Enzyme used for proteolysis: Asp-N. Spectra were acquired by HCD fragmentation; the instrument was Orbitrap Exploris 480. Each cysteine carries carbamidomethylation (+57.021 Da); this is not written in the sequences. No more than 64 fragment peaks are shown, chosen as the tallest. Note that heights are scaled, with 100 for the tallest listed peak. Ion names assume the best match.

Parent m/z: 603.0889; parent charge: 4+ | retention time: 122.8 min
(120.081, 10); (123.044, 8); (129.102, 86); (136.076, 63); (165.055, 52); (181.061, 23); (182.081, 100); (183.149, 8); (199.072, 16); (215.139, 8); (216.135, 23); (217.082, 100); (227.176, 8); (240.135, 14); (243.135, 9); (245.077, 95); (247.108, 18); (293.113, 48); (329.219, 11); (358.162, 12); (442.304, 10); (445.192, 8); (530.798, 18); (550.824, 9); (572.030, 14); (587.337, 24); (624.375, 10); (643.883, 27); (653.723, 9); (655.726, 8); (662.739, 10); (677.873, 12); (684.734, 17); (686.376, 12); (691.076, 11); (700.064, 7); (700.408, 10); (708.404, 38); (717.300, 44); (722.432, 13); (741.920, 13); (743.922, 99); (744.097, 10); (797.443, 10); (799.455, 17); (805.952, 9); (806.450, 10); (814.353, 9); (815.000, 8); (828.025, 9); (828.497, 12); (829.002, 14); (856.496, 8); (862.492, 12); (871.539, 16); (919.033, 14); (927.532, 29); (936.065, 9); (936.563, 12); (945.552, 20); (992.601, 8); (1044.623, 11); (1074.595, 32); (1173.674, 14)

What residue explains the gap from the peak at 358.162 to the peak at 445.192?
Measured gap 87.030 versus residue mass 87.032: a match to serine (S).

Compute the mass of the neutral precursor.
Applying (m/z − 1.00728) × 4 yields 2408.326 Da.

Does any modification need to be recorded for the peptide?
No.

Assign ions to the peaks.
120.081 (imm. F), 136.076 (imm. Y), 182.081 (y1), 215.139 (int(EL-CO)), 216.135 (int(SK)), 217.082 (a2), 227.176 (int(II)), 243.135 (int(EL)), 245.077 (b2), 293.113 (y2-H2O), 329.219 (int(LSK)), 358.162 (b3), 442.304 (int(LSKI)), 445.192 (b4), 655.726 (y16³⁺), 677.873 (y11²⁺), 684.734 (y17³⁺), 686.376 (b6), 700.408 (b18³⁺), 722.432 (y18³⁺), 741.920 (y12²⁺), 797.443 (y13-NH3²⁺), 799.455 (b7), 805.952 (y13²⁺), 806.450 (y13²⁺+i), 862.492 (y14²⁺), 919.033 (y15²⁺)

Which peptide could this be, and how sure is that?
DELSKIIQKVFASRKELLEY
Posterior probability: 99%

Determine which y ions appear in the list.
y1, y11, y12, y13, y14, y15, y16, y17 and y18.

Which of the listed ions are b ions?
b2, b3, b4, b6, b7 and b18.

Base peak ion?
m/z 182.081 corresponds to y1, i.e. the last residue (Y), charge 1+.